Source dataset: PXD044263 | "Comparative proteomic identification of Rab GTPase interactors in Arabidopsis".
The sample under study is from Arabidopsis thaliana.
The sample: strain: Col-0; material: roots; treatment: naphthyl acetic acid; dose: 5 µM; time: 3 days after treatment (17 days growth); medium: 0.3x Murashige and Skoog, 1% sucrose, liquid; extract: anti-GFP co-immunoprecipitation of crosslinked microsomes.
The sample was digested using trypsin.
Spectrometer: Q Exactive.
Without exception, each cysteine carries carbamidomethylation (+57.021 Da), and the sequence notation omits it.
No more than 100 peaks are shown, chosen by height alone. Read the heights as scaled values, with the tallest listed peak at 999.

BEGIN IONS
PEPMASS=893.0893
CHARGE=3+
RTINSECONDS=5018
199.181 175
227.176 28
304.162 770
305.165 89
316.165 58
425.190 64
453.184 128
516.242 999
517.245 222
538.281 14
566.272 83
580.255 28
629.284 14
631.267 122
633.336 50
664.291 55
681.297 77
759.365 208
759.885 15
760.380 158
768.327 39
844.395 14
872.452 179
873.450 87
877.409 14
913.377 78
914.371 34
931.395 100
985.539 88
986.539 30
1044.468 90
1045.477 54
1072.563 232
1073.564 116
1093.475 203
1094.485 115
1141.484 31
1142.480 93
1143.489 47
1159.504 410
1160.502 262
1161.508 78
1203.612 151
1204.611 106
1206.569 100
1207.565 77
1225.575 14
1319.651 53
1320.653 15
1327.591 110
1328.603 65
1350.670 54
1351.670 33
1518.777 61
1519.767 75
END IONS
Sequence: NSNHLDSYLDPAFMSLIKDPDER
Conf.: high, 99%
Modified residues: none
Chemical formula: C116H177N31O40S
Mass error: -1.1 ppm
Intensity explained: 86%
Precursor neutral mass: 2676.246 Da
Fragment annotation:
y4	516.242
y2	304.162
b10	1159.504
b10 M+1	1160.502
y9	1072.563
y4 M+1	517.245
y6	759.365
y7	872.452
internal LI-CO	199.181
y10	1203.612
b4	453.184
y5	631.267
y9 M+1	1073.564
b12	1327.591
y10 M+1	1204.611
b8	931.395
b10-NH3	1142.480
b9	1044.468
y2 M+1	305.165
y8	985.539
y7 M+1	873.450
b5	566.272
b8-H2O	913.377
b10 M+2	1161.508
b6	681.297
b12 M+1	1328.603
a4	425.190
y13	1518.777
internal PAF	316.165
b12 2+	664.291
y11	1350.670
b9 M+1	1045.477
b10-NH3 M+1	1143.489
b7	768.327
y11 M+1	1351.670
b10-H2O	1141.484
y8 M+1	986.539
internal LI	227.176
b10 2+	580.255
y13 2+	759.885